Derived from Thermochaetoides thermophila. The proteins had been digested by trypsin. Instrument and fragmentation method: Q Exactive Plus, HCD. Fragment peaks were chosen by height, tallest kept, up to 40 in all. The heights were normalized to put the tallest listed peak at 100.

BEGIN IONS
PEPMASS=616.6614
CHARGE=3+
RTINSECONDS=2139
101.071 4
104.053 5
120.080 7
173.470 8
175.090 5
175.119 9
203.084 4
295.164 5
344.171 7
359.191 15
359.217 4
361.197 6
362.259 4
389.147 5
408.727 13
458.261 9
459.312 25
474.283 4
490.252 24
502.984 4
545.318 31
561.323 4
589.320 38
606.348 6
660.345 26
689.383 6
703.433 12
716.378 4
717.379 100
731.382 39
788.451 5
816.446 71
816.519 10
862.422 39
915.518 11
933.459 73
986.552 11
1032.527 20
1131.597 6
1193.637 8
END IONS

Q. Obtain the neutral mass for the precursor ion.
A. Multiplying (m/z − 1.00728) by 3 gives a neutral mass of 1846.962 Da.

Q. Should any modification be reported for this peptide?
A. Yes. Present: a TMT 6/10/11-plex tag on the N-terminus.

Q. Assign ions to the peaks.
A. y1 +R 175.12, y2 +W 361.20, y3 +I 474.28, y4 +A 545.32, y5 +D 660.35, y6 +A 731.38, y7 +M 862.42, y8 +A 933.46, y9 +V 1032.53, y10 +V 1131.60, b2 +(tmt)-EM 490.25, b3 +V 589.32, b4 +Q 717.38, b5 +V 816.45, b6 +V 915.52, b7 +A 986.55, y2-NH3 344.17, a3 561.32, a4 689.38, a5 788.45, int(AM-CO) 175.09, int(AM) 203.08, int(AMAD) 389.15, Imm-Q 101.07, Imm-M 104.05

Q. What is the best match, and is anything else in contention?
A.
* (tmt)-EMVQVVAMADAIWR, 99%

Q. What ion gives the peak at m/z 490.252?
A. The signal at m/z 490.252 corresponds to b2, namely the first 2 residues (EM), charge 1+.

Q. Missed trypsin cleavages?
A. No.

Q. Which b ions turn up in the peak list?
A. b2, b3, b4, b5, b6 and b7.